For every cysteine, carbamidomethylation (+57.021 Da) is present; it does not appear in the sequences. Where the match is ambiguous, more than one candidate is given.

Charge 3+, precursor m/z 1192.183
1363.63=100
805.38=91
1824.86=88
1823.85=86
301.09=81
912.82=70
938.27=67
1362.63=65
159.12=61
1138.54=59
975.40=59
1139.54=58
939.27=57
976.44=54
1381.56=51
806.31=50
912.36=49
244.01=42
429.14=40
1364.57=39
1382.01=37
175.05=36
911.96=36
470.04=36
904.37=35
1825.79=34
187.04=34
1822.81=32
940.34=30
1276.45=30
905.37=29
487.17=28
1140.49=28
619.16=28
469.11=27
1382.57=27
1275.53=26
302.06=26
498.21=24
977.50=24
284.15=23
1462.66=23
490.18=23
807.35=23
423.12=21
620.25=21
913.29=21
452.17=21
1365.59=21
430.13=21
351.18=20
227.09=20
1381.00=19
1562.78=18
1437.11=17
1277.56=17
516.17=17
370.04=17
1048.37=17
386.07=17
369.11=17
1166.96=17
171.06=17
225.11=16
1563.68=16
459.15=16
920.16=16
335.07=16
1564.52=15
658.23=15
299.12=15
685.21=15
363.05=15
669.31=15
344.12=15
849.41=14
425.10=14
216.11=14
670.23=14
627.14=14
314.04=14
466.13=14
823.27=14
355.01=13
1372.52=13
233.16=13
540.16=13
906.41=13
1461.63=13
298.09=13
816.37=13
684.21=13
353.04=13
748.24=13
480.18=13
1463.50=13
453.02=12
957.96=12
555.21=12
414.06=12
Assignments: y1+ 175.05, y3+ 490.18, y4+ 619.16, y5+ 748.24, y6+ 805.38, y7+ 904.37, y8+ 975.40, y9+ 1138.54, y10+ 1275.53, y11+ 1362.63, y12+ 1461.63, y13+ 1562.78, y15+ 1822.81, y15++ 911.96, y19++ 1166.96, y23++ 1381.00, b2+ 187.04, b5+ 487.17, b3-H2O+ 284.15, b5-H2O+ 469.11, b7-H2O+ 669.31, b19-H2O++ 1048.37, a5+ 459.15, Imm-W 159.12, y6+ iso1 806.31, y13+ iso1 1563.68
Call: SVDQGLSQPTDDSCFDPYTVSHYAVGEEWER
Chance of being right: 0.99
Molecular formula: C154H220N40O57S
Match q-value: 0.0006
Precursor neutral mass: 3573.527 Da

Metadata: Digestion enzyme: trypsin. Ions fragmented via HCD. The fragment scans are low resolution (about ±0.5 m/z).